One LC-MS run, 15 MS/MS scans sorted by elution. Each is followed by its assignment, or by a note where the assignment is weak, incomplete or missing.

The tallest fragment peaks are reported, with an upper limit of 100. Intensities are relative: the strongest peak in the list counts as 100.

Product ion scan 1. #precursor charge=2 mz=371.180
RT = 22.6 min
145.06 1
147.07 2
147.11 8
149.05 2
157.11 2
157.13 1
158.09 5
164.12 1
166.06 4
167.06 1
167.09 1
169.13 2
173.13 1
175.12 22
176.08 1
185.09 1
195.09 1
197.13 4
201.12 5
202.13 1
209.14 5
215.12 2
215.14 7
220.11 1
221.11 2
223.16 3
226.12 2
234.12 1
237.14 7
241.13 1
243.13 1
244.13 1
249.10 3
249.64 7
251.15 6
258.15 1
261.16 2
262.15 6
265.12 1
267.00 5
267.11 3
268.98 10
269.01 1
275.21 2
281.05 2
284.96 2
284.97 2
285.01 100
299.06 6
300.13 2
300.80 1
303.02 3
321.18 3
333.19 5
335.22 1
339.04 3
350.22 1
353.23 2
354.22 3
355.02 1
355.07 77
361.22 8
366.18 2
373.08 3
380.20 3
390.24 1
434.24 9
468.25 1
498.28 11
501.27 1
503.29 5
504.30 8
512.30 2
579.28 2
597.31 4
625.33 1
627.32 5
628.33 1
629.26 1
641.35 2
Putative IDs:
- GSYTASR: 0.70
Explained peaks: 145.06 [b2] | 157.11 [y1-H2O] | 158.09 [y1-NH3] | 175.12 [y1] | 262.15 [y2] | 333.19 [y3] | 434.24 [y4] | 579.28 [y5-H2O] | 597.31 [y5]

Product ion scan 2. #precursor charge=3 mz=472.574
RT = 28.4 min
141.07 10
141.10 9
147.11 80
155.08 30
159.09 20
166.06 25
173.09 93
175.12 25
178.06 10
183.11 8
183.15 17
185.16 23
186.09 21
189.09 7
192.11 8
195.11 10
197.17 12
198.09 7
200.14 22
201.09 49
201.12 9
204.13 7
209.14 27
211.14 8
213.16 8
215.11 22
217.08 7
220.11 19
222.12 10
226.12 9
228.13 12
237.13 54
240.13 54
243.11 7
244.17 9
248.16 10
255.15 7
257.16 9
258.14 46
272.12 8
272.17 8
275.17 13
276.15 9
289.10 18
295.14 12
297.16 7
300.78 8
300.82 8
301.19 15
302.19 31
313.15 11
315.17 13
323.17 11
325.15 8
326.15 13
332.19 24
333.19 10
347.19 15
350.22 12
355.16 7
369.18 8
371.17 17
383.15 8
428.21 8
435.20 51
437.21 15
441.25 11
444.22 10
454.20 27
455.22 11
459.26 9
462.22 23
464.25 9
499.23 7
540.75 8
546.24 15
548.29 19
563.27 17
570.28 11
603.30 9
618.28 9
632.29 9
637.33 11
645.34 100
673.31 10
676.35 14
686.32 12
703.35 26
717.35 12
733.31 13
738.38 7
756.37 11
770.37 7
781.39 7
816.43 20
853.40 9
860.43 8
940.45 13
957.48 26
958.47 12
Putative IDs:
- AEEKPSQPIC[Carbamidomethyl]QK at M+1: 0.99
Stretches of unproven order: A1-E2, E3-K4, S6-Q7
Explained peaks: 147.11 [y1] | 173.09 [a2] | 201.09 [b2] | 257.16 [y2-H2O] | 258.14 [y2-NH3] | 275.17 [y2] | 295.14 [int PSQ-H2O] | 313.15 [int PSQ] | 323.17 [y5++] | 371.17 [int PIC[Carbamidomethyl]] | 435.20 [y3] | 441.25 [int KPSQ] | 499.23 [int QPIC[Carbamidomethyl]] | 548.29 [y4] | 645.34 [y5] | 756.37 [y6-NH3] | 770.37 [b7] | 860.43 [y7] | 940.45 [y8-NH3] | 957.48 [y8]

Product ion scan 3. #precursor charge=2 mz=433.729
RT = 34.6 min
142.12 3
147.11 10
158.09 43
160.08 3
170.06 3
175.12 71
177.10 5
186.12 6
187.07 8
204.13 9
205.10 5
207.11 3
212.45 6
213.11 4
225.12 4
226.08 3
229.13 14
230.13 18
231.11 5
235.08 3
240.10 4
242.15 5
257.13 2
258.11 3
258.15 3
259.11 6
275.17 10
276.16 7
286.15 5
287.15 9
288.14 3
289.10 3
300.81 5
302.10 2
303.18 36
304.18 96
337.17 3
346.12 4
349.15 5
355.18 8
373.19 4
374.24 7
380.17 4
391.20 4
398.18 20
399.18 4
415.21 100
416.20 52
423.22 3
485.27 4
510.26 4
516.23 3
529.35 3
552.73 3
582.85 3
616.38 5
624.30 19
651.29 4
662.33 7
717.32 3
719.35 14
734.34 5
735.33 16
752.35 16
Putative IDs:
- IQNSFEK at M+1: 0.90
Stretches of unproven order: none
Explained peaks: 147.11 [y1] | 225.12 [b2-NH3] | 242.15 [b2] | 258.15 [y2-H2O] | 276.16 [y2] | 423.22 [y3] | 510.26 [y4] | 624.30 [y5] | 719.35 [b6] | 734.34 [y6-H2O] | 735.33 [y6-NH3] | 752.35 [y6]

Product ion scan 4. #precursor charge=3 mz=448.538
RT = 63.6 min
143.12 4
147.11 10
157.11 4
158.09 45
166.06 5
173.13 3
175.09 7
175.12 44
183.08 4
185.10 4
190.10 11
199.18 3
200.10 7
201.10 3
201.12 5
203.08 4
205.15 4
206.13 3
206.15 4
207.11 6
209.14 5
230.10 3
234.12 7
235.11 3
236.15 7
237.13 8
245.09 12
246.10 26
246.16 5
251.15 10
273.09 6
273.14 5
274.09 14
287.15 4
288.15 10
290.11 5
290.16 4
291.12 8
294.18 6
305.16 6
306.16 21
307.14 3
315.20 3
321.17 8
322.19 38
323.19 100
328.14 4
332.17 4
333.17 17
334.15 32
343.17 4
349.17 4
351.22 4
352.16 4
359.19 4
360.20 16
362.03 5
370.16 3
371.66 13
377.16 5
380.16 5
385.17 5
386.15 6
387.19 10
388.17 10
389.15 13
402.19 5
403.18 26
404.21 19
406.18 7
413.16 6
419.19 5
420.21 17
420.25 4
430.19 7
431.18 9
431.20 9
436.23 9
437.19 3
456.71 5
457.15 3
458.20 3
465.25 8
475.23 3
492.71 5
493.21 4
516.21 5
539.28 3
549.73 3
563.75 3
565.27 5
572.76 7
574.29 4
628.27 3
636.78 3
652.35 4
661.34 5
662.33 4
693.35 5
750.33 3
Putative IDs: none found

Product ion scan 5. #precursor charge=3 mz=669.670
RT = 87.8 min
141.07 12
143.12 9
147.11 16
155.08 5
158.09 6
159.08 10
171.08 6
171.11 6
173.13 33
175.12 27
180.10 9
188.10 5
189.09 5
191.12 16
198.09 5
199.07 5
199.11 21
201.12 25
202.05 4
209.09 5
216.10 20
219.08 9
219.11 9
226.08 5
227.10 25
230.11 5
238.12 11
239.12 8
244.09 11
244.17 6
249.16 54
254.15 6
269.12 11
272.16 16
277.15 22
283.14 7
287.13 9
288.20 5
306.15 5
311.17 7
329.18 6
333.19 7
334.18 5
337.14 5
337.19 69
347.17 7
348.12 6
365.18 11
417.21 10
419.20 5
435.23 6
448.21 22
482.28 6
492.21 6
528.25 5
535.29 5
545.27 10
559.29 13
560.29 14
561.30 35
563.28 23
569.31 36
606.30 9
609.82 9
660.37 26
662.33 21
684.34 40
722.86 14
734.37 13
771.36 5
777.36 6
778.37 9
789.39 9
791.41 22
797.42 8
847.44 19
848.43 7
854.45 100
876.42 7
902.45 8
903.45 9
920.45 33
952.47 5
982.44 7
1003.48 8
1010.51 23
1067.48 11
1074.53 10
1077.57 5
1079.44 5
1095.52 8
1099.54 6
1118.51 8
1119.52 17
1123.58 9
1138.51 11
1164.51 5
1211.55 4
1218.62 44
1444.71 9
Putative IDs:
- YLGTQPEPD[Dehydrated]AVGLDSGHIR: 0.85
Stretches of unproven order: Y1-L2, P6-E7, D9-V11, G16-H17
Explained peaks: 158.09 [y1-NH3] | 175.12 [y1] | 249.16 [a2] | 254.15 [int LGT-H2O] | 269.12 [int GTQ-H2O] | 272.16 [int LGT] | 277.15 [b2] | 287.13 [int GTQ] | 288.20 [y2] | 334.18 [b3] | 365.18 [int PD[Dehydrated]AV] | 417.21 [b4-H2O] | 435.23 [b4] | 482.28 [y4] | 492.21 [int PEPD[Dehydrated]A] | 535.29 [a5] | 545.27 [b5-H2O] | 561.30 [y11++] | 563.28 [b5] | 569.31 [y5] | 609.82 [y12++] | 684.34 [y6] | 722.86 [y14++] | 771.36 [b7-H2O] | 778.37 [y15-NH3++] | 789.39 [b7] | 797.42 [y7] | 854.45 [y8] | 1218.62 [y12] | 1444.71 [y14]

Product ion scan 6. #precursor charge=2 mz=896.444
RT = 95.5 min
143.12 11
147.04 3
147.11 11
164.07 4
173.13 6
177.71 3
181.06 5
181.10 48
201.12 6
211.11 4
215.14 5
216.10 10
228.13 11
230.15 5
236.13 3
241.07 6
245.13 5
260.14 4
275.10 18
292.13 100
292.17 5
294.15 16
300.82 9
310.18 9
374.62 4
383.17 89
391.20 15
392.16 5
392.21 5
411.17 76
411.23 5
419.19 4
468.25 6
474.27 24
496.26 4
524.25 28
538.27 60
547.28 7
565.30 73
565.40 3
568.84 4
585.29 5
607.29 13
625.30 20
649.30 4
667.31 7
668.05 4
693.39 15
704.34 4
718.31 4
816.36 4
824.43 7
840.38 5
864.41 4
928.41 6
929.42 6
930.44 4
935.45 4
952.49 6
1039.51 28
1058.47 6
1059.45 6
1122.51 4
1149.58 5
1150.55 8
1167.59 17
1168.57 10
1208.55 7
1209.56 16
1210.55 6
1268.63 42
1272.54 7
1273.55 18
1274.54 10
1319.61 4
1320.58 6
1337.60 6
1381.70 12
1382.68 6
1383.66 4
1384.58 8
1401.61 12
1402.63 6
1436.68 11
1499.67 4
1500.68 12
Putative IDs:
- C[Pyro-carbamidomethyl]PGLLTQSQMKPGTYK: 0.70
Explained peaks: 147.11 [y1] | 241.07 [b2] | 292.17 [y2-H2O] | 310.18 [y2] | 383.17 [a4] | 411.17 [b4] | 411.23 [y3] | 419.19 [int PGTY] | 468.25 [y4] | 524.25 [b5] | 547.28 [y5-H2O] | 565.30 [y5] | 607.29 [b6-H2O] | 625.30 [b6] | 693.39 [y6] | 824.43 [y7] | 840.38 [b8] | 935.45 [y8-NH3] | 952.49 [y8] | 1039.51 [y9] | 1149.58 [y10-H2O] | 1150.55 [y10-NH3] | 1167.59 [y10] | 1209.56 [b11-H2O] | 1210.55 [b11-NH3] | 1268.63 [y11] | 1381.70 [y12]

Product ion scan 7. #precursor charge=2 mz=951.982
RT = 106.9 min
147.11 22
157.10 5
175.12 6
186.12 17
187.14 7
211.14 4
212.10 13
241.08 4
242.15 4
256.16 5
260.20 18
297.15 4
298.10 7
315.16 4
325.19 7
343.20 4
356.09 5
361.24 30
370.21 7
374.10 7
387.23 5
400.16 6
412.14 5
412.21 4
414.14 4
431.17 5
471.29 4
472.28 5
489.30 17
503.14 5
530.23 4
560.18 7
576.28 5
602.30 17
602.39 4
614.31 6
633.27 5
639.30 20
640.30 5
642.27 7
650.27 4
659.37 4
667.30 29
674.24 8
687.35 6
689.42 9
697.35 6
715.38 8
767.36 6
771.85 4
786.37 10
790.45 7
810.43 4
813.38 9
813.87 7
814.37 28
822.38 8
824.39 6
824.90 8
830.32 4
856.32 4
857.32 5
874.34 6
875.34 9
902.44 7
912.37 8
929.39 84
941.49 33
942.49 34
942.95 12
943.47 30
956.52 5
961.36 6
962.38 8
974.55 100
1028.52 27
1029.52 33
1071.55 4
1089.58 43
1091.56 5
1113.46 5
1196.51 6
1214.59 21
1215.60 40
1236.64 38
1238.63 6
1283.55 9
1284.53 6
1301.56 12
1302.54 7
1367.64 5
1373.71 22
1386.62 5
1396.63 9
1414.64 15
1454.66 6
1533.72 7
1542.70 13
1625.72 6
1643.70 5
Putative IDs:
- VGVNC[Carbamidomethyl]HFDPSTSLQTIK: 0.90
Stretches of unproven order: P9-S10
Explained peaks: 147.11 [y1] | 157.10 [b2] | 242.15 [int LQ] | 256.16 [b3] | 260.20 [y2] | 298.10 [int C[Carbamidomethyl]H] | 325.19 [int LQT-H2O] | 343.20 [int LQT] | 361.24 [y3] | 370.21 [b4] | 400.16 [int HFD] | 412.14 [int NC[Carbamidomethyl]H] | 431.17 [int GVNC[Carbamidomethyl]] | 471.29 [y4-H2O] | 472.28 [y4-NH3] | 489.30 [y4] | 530.23 [b5] | 602.39 [y5] | 614.31 [int PSTSLQ] | 639.30 [a6] | 642.27 [b12-H2O++] | 650.27 [b6-NH3] | 667.30 [b6] | 687.35 [y12++] | 689.42 [y6] | 767.36 [y13++] | 771.85 [b14++] | 786.37 [a7] | 813.38 [b15-H2O++] | 813.87 [b15-NH3++] | 814.37 [b7] | 822.38 [b15++] | 824.39 [y14++] | 902.44 [y16++] | 912.37 [b8-NH3] | 929.39 [b8] | 974.55 [y9] | 1071.55 [y10-H2O] | 1089.58 [y10] | 1113.46 [b10] | 1196.51 [b11-H2O] | 1236.64 [y11] | 1283.55 [b12-H2O] | 1284.53 [b12-NH3] | 1301.56 [b12] | 1373.71 [y12] | 1396.63 [b13-H2O] | 1414.64 [b13] | 1533.72 [y13] | 1542.70 [b14] | 1625.72 [b15-H2O]

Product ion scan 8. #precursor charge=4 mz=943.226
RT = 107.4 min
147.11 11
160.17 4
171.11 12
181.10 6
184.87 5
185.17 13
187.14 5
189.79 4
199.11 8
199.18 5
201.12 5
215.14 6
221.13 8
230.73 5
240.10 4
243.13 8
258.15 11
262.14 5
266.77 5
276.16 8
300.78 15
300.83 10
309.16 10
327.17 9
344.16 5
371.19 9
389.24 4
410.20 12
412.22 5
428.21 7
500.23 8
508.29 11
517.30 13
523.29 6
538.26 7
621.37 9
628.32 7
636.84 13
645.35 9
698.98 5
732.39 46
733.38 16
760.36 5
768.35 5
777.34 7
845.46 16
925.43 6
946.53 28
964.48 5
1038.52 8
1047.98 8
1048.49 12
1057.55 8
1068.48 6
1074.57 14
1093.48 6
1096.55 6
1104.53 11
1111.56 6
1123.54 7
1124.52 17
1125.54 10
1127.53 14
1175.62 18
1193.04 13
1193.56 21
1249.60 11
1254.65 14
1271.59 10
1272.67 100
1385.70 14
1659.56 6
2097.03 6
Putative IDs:
- VISHAIS[Formyl]EHVEDAGVHSGDATLMLPTQTISQGAIEK: 0.15
- VISHAISEHVEDAGVHS[Formyl]GDATLMLPTQTISQGAIEK: 0.15
- VISHAISEHVEDAGVHSGDAT[Formyl]LMLPTQTISQGAIEK: 0.10
These differ only in where the modification sits.
Explained peaks, assuming the first: 147.11 [y1] | 171.11 [int PT-CO] | 181.10 [int PT-H2O] | 185.17 [a2] | 187.14 [int TL-CO] | 199.11 [int PT] | 201.12 [int IS] | 215.14 [int TL] | 243.13 [int IE] | 258.15 [y2-H2O] | 276.16 [y2] | 309.16 [int PTQ-H2O] | 327.17 [int PTQ] | 344.16 [int SQGA] | 371.19 [int GAIE] | 389.24 [y3] | 428.21 [int PTQT] | 508.29 [b5] | 517.30 [y5] | 621.37 [b6] | 628.32 [y6-NH3] | 636.84 [y12++] | 645.35 [y6] | 732.39 [y7] | 733.38 [y21+++] | 845.46 [y8] | 946.53 [y9] | 1057.55 [y10-NH3] | 1074.57 [y10] | 1127.53 [b22++] | 1175.62 [y11] | 1193.04 [b23++] | 1249.60 [b24++] | 1254.65 [y12-H2O] | 1272.67 [y12]

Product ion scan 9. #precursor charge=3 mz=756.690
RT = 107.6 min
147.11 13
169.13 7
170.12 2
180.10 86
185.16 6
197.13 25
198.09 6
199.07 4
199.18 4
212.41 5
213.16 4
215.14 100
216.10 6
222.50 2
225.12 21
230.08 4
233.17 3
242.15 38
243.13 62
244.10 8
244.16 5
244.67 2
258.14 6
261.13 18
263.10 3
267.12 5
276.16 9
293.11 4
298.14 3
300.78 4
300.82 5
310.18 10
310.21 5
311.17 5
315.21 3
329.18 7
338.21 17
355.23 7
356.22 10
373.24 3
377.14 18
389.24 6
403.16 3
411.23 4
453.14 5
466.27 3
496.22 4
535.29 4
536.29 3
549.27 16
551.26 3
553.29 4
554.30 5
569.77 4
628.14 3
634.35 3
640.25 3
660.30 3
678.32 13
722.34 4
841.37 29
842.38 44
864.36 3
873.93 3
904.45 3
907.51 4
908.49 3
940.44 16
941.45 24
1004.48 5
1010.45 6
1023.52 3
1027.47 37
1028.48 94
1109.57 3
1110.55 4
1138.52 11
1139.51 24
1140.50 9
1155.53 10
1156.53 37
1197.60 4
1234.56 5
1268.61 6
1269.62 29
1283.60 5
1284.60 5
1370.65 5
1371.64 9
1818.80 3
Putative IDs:
- LM[Oxidation]FNDFLSSSSDKQN[Deamidated]NLYK: 0.35
- LM[Oxidation]FNDFLSSSSDKQNN[Deamidated]LYK: 0.35
- LM[Oxidation]FNDFLSSSSDKQ[Deamidated]NNLYK: 0.20
These differ only in where the modification sits.
Explained peaks, assuming the first: 147.11 [y1] | 197.13 [b2-CH4SO] | 261.13 [b2] | 310.18 [y2] | 873.93 [y15++] | 908.49 [y7] | 1004.48 [y17++] | 1023.52 [y8] | 1110.55 [y9] | 1140.50 [b10-H2O] | 1197.60 [y10] | 1284.60 [y11] | 1371.64 [y12]

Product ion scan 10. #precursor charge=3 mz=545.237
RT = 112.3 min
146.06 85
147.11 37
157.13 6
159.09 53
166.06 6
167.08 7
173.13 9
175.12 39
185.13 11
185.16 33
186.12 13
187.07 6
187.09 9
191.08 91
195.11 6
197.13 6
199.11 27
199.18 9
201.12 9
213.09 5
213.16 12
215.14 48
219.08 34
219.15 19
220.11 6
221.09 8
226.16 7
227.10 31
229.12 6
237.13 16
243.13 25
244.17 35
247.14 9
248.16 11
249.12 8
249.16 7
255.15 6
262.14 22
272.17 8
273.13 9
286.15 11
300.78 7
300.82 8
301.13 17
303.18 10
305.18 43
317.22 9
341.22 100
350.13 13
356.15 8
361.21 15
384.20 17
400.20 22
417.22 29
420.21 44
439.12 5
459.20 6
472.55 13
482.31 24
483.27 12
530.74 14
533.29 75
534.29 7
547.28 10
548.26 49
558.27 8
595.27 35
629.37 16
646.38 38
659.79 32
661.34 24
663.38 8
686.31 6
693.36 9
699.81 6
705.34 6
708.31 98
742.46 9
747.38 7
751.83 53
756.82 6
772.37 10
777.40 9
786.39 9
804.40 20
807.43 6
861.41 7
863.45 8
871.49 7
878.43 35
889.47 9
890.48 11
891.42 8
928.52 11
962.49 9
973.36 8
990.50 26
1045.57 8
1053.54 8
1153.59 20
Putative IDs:
- MSPEEFTEIMNQR + a sodium ion in place of a proton (+21.982 Da) (site open): 0.90
Explained peaks: 175.12 [y1] | 191.08 [a2] | 219.08 [b2] | 303.18 [y2] | 356.15 [int PEE] | 400.20 [y3-NH3] | 417.22 [y3] | 472.55 [y11+++] | 530.74 [y8++] | 548.26 [y4] | 595.27 [y9++] | 659.79 [y10++] | 661.34 [y5] | 699.81 [y11-NH3++] | 708.31 [y11++] | 751.83 [y12++] | 973.36 [b8]

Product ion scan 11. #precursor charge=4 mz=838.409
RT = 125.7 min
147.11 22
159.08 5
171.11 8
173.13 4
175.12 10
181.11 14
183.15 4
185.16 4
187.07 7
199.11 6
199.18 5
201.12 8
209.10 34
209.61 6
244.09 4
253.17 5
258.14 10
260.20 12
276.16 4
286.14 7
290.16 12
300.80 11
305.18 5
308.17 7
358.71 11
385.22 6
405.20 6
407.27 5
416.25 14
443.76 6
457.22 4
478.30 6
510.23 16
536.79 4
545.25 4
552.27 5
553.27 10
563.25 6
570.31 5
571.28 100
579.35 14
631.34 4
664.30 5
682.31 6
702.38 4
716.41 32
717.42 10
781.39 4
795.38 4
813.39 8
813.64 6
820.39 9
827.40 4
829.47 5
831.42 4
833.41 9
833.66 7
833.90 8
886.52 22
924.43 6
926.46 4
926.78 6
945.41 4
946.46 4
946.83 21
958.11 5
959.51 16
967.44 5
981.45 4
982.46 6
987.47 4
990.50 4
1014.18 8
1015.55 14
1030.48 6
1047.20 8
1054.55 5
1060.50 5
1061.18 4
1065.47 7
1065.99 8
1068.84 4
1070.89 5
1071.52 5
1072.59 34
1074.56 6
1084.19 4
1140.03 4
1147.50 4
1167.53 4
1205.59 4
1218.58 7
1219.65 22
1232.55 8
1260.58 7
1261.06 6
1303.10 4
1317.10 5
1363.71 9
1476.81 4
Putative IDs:
- LRDADPILRCEMASTGEVACFGEGIHTAFLK: 0.90
Stretches of unproven order: L1-D3, A4-D5, P6-C20, G24-I25
Explained peaks: 147.11 [y1] | 244.09 [int GEG] | 253.17 [b2-NH3] | 260.20 [y2] | 286.14 [b5++] | 308.17 [int GIH] | 358.71 [y6++] | 385.22 [b3] | 407.27 [y3] | 443.76 [y8++] | 457.22 [int HTAF] | 478.30 [y4] | 536.79 [y10++] | 553.27 [b5-H2O] | 571.28 [b5] | 579.35 [y5] | 716.41 [y6] | 886.52 [y8] | 1015.55 [y9] | 1068.84 [b30+++] | 1072.59 [y10] | 1140.03 [b21++] | 1219.65 [y11]

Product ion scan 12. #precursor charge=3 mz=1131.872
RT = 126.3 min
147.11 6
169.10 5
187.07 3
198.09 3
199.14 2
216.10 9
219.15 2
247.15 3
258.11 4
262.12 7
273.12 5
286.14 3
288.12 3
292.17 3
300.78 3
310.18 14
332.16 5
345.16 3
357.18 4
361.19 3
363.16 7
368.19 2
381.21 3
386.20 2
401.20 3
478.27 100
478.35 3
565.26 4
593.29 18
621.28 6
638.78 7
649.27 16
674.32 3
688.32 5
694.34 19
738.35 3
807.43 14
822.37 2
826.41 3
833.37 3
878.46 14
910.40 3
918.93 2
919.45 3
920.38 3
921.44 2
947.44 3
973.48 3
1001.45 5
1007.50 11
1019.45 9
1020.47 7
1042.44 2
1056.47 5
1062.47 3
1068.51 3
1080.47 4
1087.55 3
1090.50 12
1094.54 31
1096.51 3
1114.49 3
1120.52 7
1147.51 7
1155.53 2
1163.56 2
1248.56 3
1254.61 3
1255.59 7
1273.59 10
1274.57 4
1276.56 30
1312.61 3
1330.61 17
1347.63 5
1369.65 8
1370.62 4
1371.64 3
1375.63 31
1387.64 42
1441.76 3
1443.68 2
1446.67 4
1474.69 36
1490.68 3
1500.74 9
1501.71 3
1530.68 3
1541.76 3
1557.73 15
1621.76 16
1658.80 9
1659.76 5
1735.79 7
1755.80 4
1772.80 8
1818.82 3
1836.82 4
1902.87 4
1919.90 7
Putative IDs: no peptide assigned

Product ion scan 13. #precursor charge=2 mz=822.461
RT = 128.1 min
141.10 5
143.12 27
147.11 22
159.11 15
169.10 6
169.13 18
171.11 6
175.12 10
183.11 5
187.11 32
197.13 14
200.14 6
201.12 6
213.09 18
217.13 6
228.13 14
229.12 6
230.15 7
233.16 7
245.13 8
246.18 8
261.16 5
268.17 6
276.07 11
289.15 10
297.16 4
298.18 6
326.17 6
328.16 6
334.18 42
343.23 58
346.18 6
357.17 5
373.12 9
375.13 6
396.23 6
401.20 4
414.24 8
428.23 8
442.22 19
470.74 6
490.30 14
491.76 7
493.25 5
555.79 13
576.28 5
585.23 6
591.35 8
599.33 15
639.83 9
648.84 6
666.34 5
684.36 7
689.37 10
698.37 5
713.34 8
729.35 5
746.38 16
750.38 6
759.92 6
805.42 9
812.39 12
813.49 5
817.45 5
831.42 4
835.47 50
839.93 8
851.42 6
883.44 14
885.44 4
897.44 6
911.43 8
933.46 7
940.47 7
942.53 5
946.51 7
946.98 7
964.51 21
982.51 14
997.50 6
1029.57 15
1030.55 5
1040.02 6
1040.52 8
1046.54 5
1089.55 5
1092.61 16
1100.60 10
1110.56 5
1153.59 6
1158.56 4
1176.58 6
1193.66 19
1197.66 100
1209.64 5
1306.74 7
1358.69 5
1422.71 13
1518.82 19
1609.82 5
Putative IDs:
- SVFLPASEANNILLR: 0.99
Stretches of unproven order: S1-V2, S7-E8, A9-L14
Explained peaks: 159.11 [a2] | 169.10 [b2-H2O] | 175.12 [y1] | 187.11 [b2] | 334.18 [b3] | 599.33 [y11++] | 813.49 [y7] | 831.42 [b8] | 1029.57 [y9] | 1100.60 [y10] | 1197.66 [y11]

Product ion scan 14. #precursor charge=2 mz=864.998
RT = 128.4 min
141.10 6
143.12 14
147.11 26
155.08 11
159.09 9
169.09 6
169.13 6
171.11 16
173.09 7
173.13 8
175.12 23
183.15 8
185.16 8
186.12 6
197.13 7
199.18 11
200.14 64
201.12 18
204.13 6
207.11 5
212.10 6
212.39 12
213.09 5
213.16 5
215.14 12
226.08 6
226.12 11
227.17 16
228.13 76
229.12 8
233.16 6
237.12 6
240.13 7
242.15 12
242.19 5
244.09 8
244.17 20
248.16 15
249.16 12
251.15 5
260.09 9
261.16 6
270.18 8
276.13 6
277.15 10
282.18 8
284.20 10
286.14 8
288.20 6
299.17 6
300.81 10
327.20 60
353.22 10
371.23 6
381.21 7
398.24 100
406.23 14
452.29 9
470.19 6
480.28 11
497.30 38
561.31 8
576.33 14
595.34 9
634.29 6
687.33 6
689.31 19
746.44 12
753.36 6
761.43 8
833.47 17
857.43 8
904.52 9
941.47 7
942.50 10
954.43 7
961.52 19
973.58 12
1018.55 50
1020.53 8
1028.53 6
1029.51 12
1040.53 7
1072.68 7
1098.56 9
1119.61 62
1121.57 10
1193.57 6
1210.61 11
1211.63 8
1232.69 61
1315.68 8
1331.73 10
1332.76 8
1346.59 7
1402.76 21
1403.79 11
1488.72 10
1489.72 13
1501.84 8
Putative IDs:
- [Carbamidomethyl]-GLVAVITGGASGLGLSTAK: 0.70
Explained peaks: 143.12 [int VA-CO] | 147.11 [y1] | 155.08 [int TA-H2O] | 171.11 [int VA] | 173.09 [int TA] | 185.16 [int LV-CO] | 197.13 [int IT-H2O] | 200.14 [a2] | 201.12 [y2-NH3] | 213.16 [int LV] | 215.14 [int IT] | 228.13 [b2] | 270.18 [int VAV] | 284.20 [int LVA] | 327.20 [b3] | 371.23 [int VITG] | 398.24 [b4] | 406.23 [y4] | 497.30 [b5] | 576.33 [y6] | 746.44 [y8] | 833.47 [y9] | 904.52 [y10] | 961.52 [y11] | 1018.55 [y12] | 1119.61 [y13] | 1232.69 [y14] | 1331.73 [y15] | 1402.76 [y16] | 1501.84 [y17]

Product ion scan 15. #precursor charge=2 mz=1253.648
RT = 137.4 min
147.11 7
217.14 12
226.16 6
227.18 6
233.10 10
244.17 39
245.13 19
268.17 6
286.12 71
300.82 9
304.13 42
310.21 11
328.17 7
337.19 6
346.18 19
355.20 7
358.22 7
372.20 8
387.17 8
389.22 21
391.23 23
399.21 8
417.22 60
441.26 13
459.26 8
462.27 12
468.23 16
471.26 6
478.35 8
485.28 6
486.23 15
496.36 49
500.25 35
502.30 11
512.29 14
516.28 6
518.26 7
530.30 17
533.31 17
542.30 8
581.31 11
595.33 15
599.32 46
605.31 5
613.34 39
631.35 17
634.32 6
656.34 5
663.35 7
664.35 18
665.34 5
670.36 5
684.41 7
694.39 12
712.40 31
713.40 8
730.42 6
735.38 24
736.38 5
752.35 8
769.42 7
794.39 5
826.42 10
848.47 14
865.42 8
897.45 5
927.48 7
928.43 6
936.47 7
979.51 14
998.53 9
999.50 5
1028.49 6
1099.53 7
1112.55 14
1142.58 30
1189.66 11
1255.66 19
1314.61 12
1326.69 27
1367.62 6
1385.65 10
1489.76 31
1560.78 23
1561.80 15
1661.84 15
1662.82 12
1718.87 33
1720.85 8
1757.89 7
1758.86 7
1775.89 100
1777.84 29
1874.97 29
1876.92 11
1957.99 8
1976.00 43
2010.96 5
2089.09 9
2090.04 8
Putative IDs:
- ATMLLTVGGTAYAIYMLAMAAFPK at M+1: 0.99
Stretches of unproven order: A1-M3
Explained peaks: 147.11 [y1] | 217.14 [int ML-CO] | 226.16 [y2-H2O] | 227.18 [int LL] | 233.10 [int TM] | 244.17 [y2] | 245.13 [int ML] | 286.12 [b3-H2O] | 304.13 [b3] | 328.17 [int TML-H2O] | 346.18 [int TML] | 358.22 [int MLL] | 389.22 [a4] | 391.23 [y3] | 399.21 [b4-H2O] | 417.22 [b4] | 459.26 [int TMLL] | 462.27 [y4] | 502.30 [a5] | 512.29 [b5-H2O] | 516.28 [y5-NH3] | 530.30 [b5] | 533.31 [y5] | 613.34 [b6-H2O] | 631.35 [b6] | 664.35 [y6] | 712.40 [b7-H2O] | 730.42 [b7] | 735.38 [y7] | 769.42 [b8-H2O] | 848.47 [y8] | 927.48 [b10-H2O] | 979.51 [y9] | 998.53 [b11-H2O] | 1142.58 [y10] | 1255.66 [y11] | 1326.69 [y12] | 1489.76 [y13] | 1560.78 [y14] | 1661.84 [y15] | 1718.87 [y16] | 1757.89 [y17-H2O] | 1758.86 [y17-NH3] | 1775.89 [y17] | 1874.97 [y18] | 1957.99 [y19-H2O] | 1976.00 [y19] | 2089.09 [y20]

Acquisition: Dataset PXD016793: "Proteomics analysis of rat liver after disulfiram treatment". The sample under study is from Rattus norvegicus. Conditions of this sample: strain: Sprague-Dawley; material: liver; treatment: disulfiram; dose: 100 mg/kg body weight; medium: standard diet; time: 12 weeks. Protein cleavage by trypsin. The mass spectrometer used was Q Exactive, with HCD as the fragmentation method.